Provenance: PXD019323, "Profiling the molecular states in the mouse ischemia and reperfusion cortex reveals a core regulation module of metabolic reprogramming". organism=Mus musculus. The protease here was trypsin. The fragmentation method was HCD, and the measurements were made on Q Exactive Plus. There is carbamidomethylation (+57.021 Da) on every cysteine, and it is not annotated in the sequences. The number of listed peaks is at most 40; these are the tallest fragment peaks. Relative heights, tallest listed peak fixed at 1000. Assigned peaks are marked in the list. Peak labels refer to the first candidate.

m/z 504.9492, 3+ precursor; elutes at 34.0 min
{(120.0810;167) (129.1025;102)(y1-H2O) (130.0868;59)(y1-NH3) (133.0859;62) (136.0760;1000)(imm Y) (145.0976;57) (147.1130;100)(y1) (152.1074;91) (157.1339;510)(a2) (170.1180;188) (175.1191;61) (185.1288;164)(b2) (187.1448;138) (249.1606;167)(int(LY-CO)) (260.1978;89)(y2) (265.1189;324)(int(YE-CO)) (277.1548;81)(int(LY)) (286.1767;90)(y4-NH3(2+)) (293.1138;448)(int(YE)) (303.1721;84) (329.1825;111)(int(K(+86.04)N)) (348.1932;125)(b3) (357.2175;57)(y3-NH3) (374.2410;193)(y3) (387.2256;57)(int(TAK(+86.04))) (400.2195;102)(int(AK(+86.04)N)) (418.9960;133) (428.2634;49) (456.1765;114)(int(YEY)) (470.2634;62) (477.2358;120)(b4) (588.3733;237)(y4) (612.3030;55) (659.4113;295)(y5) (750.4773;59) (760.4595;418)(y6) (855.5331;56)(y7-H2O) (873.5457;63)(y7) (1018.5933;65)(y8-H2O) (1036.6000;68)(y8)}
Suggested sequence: ALYEYLTAK(+86.04)NLK
Posterior probability: 90%
Chemical formula: C71H113N15O21
Calculated monoisotopic mass: 1511.8235 Da
Precursor mass error: +1.5 ppm
Cleavages seen: 10 of 11
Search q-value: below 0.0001
Protein's organism: Mus musculus
Order taken from the database: A1-L2